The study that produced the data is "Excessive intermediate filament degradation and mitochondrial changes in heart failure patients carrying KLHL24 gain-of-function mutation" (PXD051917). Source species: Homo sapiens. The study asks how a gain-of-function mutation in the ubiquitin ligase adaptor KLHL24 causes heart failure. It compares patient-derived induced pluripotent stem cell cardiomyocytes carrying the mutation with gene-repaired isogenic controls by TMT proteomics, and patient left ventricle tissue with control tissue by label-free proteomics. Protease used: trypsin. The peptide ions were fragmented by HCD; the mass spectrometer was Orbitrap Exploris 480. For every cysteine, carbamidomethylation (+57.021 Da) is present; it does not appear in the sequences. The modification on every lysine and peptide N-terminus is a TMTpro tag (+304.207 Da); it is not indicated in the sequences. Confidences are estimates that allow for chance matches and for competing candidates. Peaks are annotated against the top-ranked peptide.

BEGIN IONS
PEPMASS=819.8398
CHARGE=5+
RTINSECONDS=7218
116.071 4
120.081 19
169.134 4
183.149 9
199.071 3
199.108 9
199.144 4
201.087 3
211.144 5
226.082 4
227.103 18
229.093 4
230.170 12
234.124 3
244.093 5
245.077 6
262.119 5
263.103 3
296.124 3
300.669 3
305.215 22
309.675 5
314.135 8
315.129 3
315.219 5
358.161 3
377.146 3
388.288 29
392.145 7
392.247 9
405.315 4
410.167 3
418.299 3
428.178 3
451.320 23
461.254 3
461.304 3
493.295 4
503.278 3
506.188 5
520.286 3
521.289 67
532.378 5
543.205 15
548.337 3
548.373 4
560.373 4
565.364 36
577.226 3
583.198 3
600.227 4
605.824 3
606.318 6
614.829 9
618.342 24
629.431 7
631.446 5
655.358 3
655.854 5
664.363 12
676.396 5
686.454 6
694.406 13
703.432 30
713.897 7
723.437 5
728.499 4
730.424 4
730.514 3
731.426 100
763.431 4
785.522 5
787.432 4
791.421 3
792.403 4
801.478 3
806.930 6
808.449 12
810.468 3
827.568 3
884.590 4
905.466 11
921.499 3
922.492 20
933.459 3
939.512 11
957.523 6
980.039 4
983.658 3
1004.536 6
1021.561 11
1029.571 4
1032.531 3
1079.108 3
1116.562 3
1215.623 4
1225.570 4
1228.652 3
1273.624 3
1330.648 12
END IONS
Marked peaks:
imm. F	120.081
internal PI-28	183.149
internal EP-28	199.108
internal VV	199.144
internal AE	201.087
internal PI	211.144
internal EN-18	226.082
internal EP	227.103
internal NN	229.093
internal NF-28	234.124
internal EN	244.093
internal DE	245.077
internal NF	262.119
internal FD	263.103
internal PES-18	296.124
cleaved tag	305.215
internal PES	314.135
internal AEN	315.129
internal DEI	358.161
internal NFD	377.146
internal FDE	392.145
b1	392.247
internal PESN	428.178
y1	451.320
a2	493.295
b2-18	503.278
internal ENFD	506.188
b2	521.289
internal VK	532.378
internal PESND	543.205
y2-17	548.337
y2	565.364
internal PESNDG	600.227
b3	618.342
internal PVK	629.431
internal VKV	631.446
y3-18	676.396
internal GPVK	686.454
y3	694.406
a4	703.432
internal PVKV	728.499
internal VKVV	730.514
b4	731.426
y4-17	791.421
y4	808.449
b5-18	810.468
internal PVKVV	827.568
y5-17	905.466
y5	922.492
b6-18	939.512
b6	957.523
b13^2	980.039
y6-17	1004.536
y6	1021.561
b14^2	1029.571
b15^2	1079.108
b9	1273.624
b10	1330.648
Match: SEPIPESNDGPVKVVVAENFDEIVNNENK [0.99]
Elemental formula: C161[13C]21H291N39[15N]6O60 | Theoretical neutral mass: 4094.1630 Da | Error: -0.1 ppm | Protein match: Protein disulfide-isomerase A3 (PDIA3, P30101) | Neutral mass: 4094.163 Da